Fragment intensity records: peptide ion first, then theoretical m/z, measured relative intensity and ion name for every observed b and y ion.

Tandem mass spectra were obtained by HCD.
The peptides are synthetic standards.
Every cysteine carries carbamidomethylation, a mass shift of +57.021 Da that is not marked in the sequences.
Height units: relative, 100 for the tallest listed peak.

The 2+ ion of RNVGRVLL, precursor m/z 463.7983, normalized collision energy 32
'132.102','35' <y1>
'214.124','2' <b4^2>
'245.186','35' <y2>
'271.151','13' <b2>
'292.175','100' <b5^2>
'341.709','30' <b6^2>
'370.220','23' <b3>
'398.251','55' <b7^2>
'427.241','17' <b4>
'557.377','23' <y5>
'583.342','2' <b5>
'656.445','37' <y6>
'770.488','69' <y7>

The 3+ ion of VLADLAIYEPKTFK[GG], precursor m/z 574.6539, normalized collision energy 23
'213.160','48' <b2>
'261.156','10' <y1>
'284.197','6' <b3>
'367.713','9' <y5^2>
'399.224','5' <b4>
'408.224','2' <y2>
'432.235','1' <y6^2>
'509.272','2' <y3>
'512.308','4' <b5>
'513.766','7' <y7^2>
'570.308','6' <y8^2>
'583.345','12' <b6>
'605.827','10' <y9^2>
'637.367','1' <y4>
'662.369','6' <y10^2>
'696.429','11' <b7>
'719.882','9' <y11^2>
'734.420','47' <y5>
'755.401','100' <y12^2>
'811.943','19' <y13^2>
'859.492','4' <b8>
'863.462','19' <y6>
'988.535','1' <b9>
'1026.526','47' <y7>
'1139.609','11' <y8>
'1210.647','4' <y9>

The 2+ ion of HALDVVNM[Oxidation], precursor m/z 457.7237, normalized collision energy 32
'166.053','65' <y1>
'209.103','56' <b2>
'280.096','45' <y2>
'322.187','15' <b3>
'379.165','1' <y3>
'437.214','74' <b4>
'536.283','100' <b5>
'635.351','27' <b6>
'749.394','6' <b7>